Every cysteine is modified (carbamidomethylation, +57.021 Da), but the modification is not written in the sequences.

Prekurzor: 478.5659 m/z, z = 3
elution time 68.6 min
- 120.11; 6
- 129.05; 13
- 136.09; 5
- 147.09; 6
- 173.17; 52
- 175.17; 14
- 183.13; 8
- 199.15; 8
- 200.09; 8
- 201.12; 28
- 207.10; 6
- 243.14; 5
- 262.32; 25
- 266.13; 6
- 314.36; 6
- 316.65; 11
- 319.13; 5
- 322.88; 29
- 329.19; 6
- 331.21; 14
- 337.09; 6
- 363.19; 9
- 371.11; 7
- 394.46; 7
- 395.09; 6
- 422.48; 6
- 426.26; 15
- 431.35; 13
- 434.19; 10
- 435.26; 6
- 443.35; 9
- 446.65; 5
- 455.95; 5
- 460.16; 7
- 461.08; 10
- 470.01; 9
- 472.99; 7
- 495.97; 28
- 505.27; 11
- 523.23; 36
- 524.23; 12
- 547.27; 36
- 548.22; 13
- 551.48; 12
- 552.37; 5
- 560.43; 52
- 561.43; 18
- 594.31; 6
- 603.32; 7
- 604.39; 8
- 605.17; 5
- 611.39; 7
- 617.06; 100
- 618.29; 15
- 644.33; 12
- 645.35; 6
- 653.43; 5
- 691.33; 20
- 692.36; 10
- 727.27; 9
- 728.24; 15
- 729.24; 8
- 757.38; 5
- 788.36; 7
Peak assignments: y1 +K 147.09, y3 +AL 331.21, y4 +E 460.16, y5 +S 547.27, y11++ 653.43, y2-NH3 243.14, b3-NH3 426.26, y1-H2O or b2++ 129.05, b3 or y4-NH3 443.35, b11++ or y11-H2O++ 644.33, y5 iso1 548.22
Proposed peptide: QQWMANQSEALK
Estimated probability: 99%
Modified residues: none
Molecular formula: C61H96N18O20S
Calculated monoisotopic mass: 1432.6769 Da
Intensity explained: 16%
Cleavages seen: 5 of 11
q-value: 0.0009
Protein match: Probable E3 ubiquitin-protein ligase IRF2BPL (Irf2bpl, Q8K3X4)
Location: 546-557
Taxon: Mus musculus
Observed mass: 1432.676 Da
Residues whose order the peaks leave open: Q2-Q7, A10-L11

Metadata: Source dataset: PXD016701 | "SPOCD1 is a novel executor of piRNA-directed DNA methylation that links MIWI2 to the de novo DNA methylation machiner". In terms of species, the sample is from Mus musculus. The study asks how the piRNA-guided protein MIWI2 directs de novo DNA methylation of young transposable elements in male foetal germ cells. Anti-HA affinity purifications from foetal testes of mice carrying HA-tagged SPOCD1 were compared with the same purification from wild-type testes to find SPOCD1-associated proteins, with lysates treated with benzonase. Sample details: material: foetal testis; time: embryonic day 16.5; genotype: Spocd1 HA-tagged (Spocd1HA/+); treatment: benzonase; extract: anti-HA immunoprecipitation. The sample was digested using trypsin. Measured on Orbitrap Fusion Lumos (HCD). Fragments were measured at unit resolution, so match them within 0.5 m/z.